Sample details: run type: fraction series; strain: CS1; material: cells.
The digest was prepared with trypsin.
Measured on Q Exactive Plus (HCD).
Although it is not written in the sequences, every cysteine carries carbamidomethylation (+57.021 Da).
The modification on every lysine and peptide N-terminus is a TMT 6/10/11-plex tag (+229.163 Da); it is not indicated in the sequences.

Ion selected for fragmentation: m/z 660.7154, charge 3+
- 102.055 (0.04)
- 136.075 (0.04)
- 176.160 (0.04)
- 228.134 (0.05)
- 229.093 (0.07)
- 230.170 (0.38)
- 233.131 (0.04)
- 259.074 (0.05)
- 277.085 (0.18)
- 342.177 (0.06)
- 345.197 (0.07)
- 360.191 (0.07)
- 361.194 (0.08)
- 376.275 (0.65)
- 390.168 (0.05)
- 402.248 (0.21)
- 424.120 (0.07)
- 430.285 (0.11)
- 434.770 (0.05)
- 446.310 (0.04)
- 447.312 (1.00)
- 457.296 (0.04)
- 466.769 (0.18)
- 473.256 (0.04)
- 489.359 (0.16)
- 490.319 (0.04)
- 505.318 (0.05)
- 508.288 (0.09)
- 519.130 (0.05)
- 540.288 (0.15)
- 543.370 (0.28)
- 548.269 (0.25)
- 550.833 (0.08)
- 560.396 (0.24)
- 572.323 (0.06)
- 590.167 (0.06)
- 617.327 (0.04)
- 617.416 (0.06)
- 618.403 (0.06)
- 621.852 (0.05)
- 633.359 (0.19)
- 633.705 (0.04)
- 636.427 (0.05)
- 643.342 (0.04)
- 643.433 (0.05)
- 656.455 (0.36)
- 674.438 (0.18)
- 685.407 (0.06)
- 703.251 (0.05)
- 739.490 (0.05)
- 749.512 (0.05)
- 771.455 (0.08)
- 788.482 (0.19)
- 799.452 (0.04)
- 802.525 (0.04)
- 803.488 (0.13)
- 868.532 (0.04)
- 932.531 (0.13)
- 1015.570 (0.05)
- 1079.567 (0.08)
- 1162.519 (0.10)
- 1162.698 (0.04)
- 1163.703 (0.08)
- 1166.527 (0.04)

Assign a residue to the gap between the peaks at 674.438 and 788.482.
The observed gap, 114.044, agrees with the residue mass of asparagine (N), 114.043.

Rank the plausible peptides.
1. TVILM(+15.99)EM(+15.99)INNIAK	99%

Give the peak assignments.
* 376.28 = y1
* 447.31 = y2
* 560.40 = y3
* 674.44 = y4
* 788.48 = y5
* 430.29 = b2
* 543.37 = b3
* 656.46 = b4
* 803.49 = b5
* 932.53 = b6
* 1079.57 = b7
* 771.46 = y5-17
* 739.49 = b5-64
* 868.53 = b6-64
* 1015.57 = b7-64
* 228.13 = IN internal
* 229.09 = NN internal
* 259.07 = M(+15.99)E-18 internal
* 277.09 = M(+15.99)E internal
* 342.18 = INN internal
* 390.17 = LM(+15.99)E internal
* 424.12 = M(+15.99)EM(+15.99) internal
* 102.06 = imm(E)
* 230.17 = whole tag
Likely interfering peptide: DQVLFLK/2 at m/z 660.92, with b2 473.26, y2 489.36, b3 572.32, y3 636.43, b4 685.41, y4 749.51